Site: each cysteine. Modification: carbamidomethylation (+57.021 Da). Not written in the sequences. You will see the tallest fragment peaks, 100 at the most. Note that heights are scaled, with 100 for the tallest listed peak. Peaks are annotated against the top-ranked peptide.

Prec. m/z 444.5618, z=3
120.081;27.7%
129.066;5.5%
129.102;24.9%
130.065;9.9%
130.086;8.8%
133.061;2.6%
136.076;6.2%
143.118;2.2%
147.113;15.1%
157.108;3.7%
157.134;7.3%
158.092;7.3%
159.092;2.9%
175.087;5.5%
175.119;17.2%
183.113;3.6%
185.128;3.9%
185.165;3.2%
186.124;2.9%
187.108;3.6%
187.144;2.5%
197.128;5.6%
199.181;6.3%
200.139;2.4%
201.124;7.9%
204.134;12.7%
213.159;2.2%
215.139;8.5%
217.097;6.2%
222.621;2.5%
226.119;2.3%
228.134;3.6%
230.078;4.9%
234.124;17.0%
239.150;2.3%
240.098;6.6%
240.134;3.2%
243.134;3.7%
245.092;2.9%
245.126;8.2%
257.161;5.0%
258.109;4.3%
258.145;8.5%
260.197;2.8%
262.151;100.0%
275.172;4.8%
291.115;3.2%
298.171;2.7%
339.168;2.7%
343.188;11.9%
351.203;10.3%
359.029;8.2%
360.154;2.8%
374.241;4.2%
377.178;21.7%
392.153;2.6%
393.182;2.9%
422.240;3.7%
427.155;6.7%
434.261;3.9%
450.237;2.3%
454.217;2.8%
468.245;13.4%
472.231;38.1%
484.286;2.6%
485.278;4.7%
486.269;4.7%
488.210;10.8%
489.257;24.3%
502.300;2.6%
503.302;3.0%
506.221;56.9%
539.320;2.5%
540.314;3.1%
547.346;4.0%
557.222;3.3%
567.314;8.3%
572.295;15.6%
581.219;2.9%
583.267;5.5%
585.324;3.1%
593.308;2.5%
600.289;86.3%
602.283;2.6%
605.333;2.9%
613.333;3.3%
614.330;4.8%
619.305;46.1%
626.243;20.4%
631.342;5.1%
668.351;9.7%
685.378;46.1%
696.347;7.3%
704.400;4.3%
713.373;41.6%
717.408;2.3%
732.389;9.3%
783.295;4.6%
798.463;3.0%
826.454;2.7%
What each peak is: {"y1": 175.119, "y2": 262.151, "y3": 377.178, "y4": 506.221, "y5": 619.305, "y6": 732.389, "b2": 243.134, "b5": 600.289, "b6": 713.373, "b7": 826.454, "y1-H2O": 157.108, "y1-NH3": 158.092, "y2-NH3": 245.126, "y3-NH3": 360.154, "y4-H2O": 488.210, "y5-NH3": 602.283, "y10-NH3 2+": 593.308, "a2": 215.139, "a5": 572.295, "a6": 685.378, "a7": 798.463}
Call: EIEDLLLEDSR (0.98)
Mods: none
Monoisotopic mass: 1330.6616 Da
Error: +1.5 ppm
Explained intensity: 49%
Cleavages seen: 7 of 10
Observed mass: 1330.664 Da

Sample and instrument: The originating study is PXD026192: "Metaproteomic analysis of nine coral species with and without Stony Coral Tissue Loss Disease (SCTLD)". Sample conditions: organism: Meandrina meandrites; material: coral nubbin (tissue with skeleton). The digestion used trypsin. MS/MS acquired on Orbitrap Fusion Lumos.